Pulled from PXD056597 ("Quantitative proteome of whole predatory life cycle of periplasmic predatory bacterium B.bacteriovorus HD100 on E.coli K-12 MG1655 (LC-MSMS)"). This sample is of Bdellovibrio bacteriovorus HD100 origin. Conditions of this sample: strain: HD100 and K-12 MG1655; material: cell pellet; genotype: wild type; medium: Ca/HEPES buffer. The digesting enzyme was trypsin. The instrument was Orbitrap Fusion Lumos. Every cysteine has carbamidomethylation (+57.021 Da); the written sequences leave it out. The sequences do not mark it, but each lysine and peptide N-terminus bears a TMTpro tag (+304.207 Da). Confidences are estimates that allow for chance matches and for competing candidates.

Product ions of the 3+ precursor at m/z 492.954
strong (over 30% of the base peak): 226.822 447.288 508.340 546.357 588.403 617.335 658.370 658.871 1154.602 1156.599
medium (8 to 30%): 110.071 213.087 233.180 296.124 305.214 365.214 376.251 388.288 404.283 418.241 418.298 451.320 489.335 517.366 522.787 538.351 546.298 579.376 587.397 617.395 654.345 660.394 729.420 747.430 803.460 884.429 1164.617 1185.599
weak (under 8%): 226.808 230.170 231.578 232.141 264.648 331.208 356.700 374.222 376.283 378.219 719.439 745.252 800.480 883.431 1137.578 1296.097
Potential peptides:
1. AAVNSIAQSVGR (99%)
Mods: only the fixed ones; Molecular formula: C56[13C]7H110N18[15N]2O20; Matched intensity: 29%; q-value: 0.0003; Measured neutral mass: 1475.840 Da; Residues whose order the peaks leave open: G11-R12
Interpreted peaks: y_2 at 232.141 | y_3 at 331.208 | y_4 at 418.241 | y_5 at 546.298 | y_6 at 617.335 | b_1 at 376.251 | b_2 at 447.288 | b_3 at 546.357 | b_4 at 660.394 | b_5 at 747.430 | y_5-H2O^2 at 264.648 | b_5-H2O at 729.420 | a_5 at 719.439 | tag ion at 305.214